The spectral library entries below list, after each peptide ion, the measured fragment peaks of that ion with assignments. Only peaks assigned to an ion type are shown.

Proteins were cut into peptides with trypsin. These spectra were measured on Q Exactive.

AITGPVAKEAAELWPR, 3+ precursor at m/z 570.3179
155.08 135 GP internal
157.13 999 a2+
159.09 116 W immonium
169.13 370 PV-CO internal
175.12 142 y1+
185.13 296 b2+
197.13 160 PV internal
200.14 130 AK internal
201.09 61 EA internal
215.14 78 IT internal
254.15 101 GPV internal
255.15 196 y2-NH3+
256.13 109 TGP internal
268.17 95 b3-H2O+
272.17 298 y2+
325.19 84 b4-H2O+
458.25 195 y3+
550.30 57 y9++
700.38 136 y5+
762.91 69 y14++
771.41 181 y6+
842.45 271 y7+
971.49 418 y8+
1099.59 278 y9+
1170.63 264 y10+
Match probability: 0.99

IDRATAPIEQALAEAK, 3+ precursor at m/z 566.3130
129.10 855 y1-H2O+
130.09 134 y1-NH3+
147.11 237 y1+
183.15 428 PI-CO internal
185.13 167 AL internal
201.09 175 AE internal
201.12 126 a2+
211.14 161 PI internal
218.15 434 y2+
329.18 201 y3-H2O+
347.19 144 y3+
363.20 231 b7++
418.23 349 y4+
531.31 301 y5+
557.31 153 b5+
600.35 340 a6+
602.35 369 y6+
628.34 999 b6+
713.38 161 y7-NH3+
730.41 136 y7+
810.48 382 a8+
838.48 272 b8+
859.45 189 y8+
967.52 161 b9+
Match probability: 0.99

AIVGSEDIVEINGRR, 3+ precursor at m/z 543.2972
129.10 581 VG-CO internal
157.10 65 VG internal
157.13 999 a2+
175.12 305 y1+
185.13 380 b2+
201.12 107 DI-CO internal
229.12 79 DI internal
245.08 77 ED internal
332.11 85 SED internal
389.13 136 GSED internal
478.79 404 y8++
485.26 95 y4-NH3+
536.30 121 y9++
598.35 88 y5-NH3+
615.37 63 y5+
672.85 500 y12++
722.38 569 y13++
727.39 190 b14++
744.42 67 y6+
826.45 193 y7-NH3+
843.48 73 y7+
Match probability: 0.99